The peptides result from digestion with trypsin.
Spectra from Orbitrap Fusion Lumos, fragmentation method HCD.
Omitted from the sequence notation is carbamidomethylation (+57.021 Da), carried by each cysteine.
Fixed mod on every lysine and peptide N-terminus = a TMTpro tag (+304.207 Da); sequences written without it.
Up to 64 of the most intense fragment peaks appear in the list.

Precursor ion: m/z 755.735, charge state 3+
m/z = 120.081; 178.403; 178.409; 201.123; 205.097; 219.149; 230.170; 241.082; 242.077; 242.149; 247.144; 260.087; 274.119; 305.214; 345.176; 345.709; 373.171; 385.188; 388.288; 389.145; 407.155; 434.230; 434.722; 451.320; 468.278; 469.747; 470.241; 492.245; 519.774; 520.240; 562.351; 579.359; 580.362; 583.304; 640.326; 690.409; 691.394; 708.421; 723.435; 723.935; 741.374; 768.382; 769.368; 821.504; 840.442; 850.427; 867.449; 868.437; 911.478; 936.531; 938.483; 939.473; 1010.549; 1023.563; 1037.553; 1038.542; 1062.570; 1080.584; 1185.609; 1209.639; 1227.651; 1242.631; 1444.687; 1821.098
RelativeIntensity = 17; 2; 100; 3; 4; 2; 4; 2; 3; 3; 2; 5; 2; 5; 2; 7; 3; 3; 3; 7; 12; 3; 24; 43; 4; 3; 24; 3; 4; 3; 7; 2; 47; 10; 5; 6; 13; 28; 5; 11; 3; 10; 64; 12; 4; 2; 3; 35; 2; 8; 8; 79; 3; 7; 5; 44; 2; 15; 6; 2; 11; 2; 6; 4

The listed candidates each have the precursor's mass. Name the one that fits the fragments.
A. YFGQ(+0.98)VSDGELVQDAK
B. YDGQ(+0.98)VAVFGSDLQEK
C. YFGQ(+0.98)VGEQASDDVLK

B, that is, YDGQ(+0.98)VAVFGSDLQEK.

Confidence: 0.99
What each peak is:
120.081  imm(F)
205.097  internal-FG
219.149  internal-VF-CO
242.077  internal-GSD-H2O
242.149  internal-LQ
247.144  internal-VF
260.087  internal-GSD
305.214  whole tag
345.709  y3-H2O++
373.171  internal-GSDL
407.155  internal-FGSD
451.320  y1
468.278  b1
562.351  y2-H2O
580.362  y2
583.304  b2
640.326  b3
690.409  y3-H2O
691.394  y3-NH3
708.421  y3
741.374  a4
769.368  b4
821.504  y4
840.442  a5
850.427  b5-H2O
868.437  b5
911.478  a6
936.531  y5
939.473  b6
1010.549  a7
1023.563  y6
1038.542  b7
1062.570  y7-H2O
1080.584  y7
1185.609  b8
1209.639  y8-H2O
1227.651  y8
1242.631  b9
1444.687  b11